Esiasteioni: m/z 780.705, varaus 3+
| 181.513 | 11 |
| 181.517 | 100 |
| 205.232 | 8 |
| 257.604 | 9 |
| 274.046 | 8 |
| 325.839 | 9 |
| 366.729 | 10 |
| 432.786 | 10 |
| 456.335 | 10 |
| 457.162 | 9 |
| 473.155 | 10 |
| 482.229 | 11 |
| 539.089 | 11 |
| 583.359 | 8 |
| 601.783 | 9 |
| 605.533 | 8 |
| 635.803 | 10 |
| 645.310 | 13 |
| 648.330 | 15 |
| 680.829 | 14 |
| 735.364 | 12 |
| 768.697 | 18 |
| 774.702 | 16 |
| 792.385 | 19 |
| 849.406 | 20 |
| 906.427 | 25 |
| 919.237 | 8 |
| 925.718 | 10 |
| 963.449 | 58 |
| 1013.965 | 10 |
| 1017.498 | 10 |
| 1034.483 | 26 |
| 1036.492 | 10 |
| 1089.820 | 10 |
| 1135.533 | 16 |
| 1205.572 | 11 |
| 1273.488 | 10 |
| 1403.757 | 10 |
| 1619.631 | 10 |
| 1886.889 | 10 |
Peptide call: KVSSSGGGGVGSGSTTAGGGGSGSTGGAAK
Confidence: 0.90
Mods: none
Formula: C90H154N32O41
Theoretical neutral mass: 2339.0949 Da
Backbone bonds with an ion: 9 of 29
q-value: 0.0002
Organism: Chlamydomonas reinhardtii
Residues whose order the peaks leave open: K1-G13, S14-T15, G23-K30
Labelled peaks: y13++ = 482.229; y8 = 648.330; y9 = 735.364; precursor-H2O+++ = 774.702; y10 = 792.385; y11 = 849.406; y12 = 906.427; y13 = 963.449; b13 = 1017.498; y14 = 1034.483; y15 = 1135.533; b15 = 1205.572

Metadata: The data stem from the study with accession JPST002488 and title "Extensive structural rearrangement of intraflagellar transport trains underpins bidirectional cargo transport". Sample from Chlamydomonas reinhardtii. The sample: strain: CC-4422 (dhc1b-3, mt+); genotype: dhc1b-3 temperature-sensitive dynein-2 heavy chain mutant; material: cilia; treatment: 34 °C for 10 hours, in situ DSSO cross-linking; medium: Tris-acetate-phosphate (TAP); extract: DSSO cross-linked peptides, size exclusion chromatography fraction; fraction: SEC C4. Digestion: trypsin. Source instrument: Orbitrap Eclipse.